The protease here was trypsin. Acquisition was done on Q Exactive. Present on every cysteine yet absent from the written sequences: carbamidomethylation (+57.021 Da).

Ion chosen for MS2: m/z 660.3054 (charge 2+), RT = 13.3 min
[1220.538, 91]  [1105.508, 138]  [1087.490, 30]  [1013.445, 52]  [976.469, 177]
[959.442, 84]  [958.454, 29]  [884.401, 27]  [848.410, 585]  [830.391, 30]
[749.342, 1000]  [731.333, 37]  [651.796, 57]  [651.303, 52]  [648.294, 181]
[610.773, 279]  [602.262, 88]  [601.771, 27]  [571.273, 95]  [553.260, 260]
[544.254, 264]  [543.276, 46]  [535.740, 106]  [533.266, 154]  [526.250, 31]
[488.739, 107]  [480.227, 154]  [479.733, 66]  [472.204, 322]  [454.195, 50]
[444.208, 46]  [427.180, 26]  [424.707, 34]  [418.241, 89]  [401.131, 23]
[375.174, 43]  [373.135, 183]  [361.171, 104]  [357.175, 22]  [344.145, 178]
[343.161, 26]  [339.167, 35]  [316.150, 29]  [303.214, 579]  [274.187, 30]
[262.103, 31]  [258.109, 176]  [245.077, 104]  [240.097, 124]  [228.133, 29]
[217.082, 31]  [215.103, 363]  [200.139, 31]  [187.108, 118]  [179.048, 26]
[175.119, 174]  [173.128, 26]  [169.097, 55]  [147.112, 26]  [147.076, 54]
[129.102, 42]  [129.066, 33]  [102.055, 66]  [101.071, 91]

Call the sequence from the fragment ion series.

From precursor m/z 660.3054 and charge 2+, the neutral mass comes to 1318.596 Da.

y ions read from the C-terminal end; the starting point is water plus a proton (19.018):
y1 175.119: +156.101 = R
y2 303.214: +128.095 = K
y3 418.241: +115.027 = D
y4 533.266: +115.025 = D
y5 648.294: +115.028 = D
y6 749.342: +101.048 = T
y7 848.410: +99.068 = V
y8 976.469: +128.059 = Q
y9 1105.508: +129.039 = E
y10 1220.538: +115.030 = D
The whole peptide (MH+) lies 99.07 above the last y ion, matching V

b fragments, read from the N-terminus, starting with one proton (1.007):
b2 215.103: +214.096 = possibly D + V (order not shown)
b3 344.145: +129.042 = E
b4 472.204: +128.059 = Q
b5 571.273: +99.069 = V

The spectrum matches VDEQVTDDDKR, whose calculated mass is 1318.600 Da.

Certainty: 0.99
Identified fragments:
* 101.071 = Imm-Q
* 102.055 = Imm-E
* 175.119 = y1
* 187.108 = a2
* 200.139 = int(QV-28)
* 215.103 = b2
* 217.082 = int(TD)
* 228.133 = int(QV)
* 240.097 = int(EQ-18)
* 245.077 = int(DE)
* 258.109 = int(EQ)
* 303.214 = y2
* 316.150 = a3
* 339.167 = int(EQV-18)
* 344.145 = b3
* 357.175 = int(EQV)
* 373.135 = int(DEQ)
* 375.174 = y6(2+)
* 418.241 = y3
* 424.707 = y7(2+)
* 444.208 = a4
* 454.195 = b4-18
* 472.204 = b4
* 479.733 = y8-18(2+)
* 480.227 = y8-17(2+)
* 488.739 = y8(2+)
* 533.266 = y4
* 543.276 = a5
* 544.254 = y9-18(2+)
* 553.260 = y9(2+)
* 571.273 = b5
* 601.771 = y10-18(2+)
* 602.262 = y10-17(2+)
* 610.773 = y10(2+)
* 648.294 = y5
* 651.303 = prec-18(2+)
* 651.796 = prec-17(2+)
* 731.333 = y6-18
* 749.342 = y6
* 848.410 = y7
* 958.454 = y8-18
* 959.442 = y8-17
* 976.469 = y8
* 1105.508 = y9
* 1220.538 = y10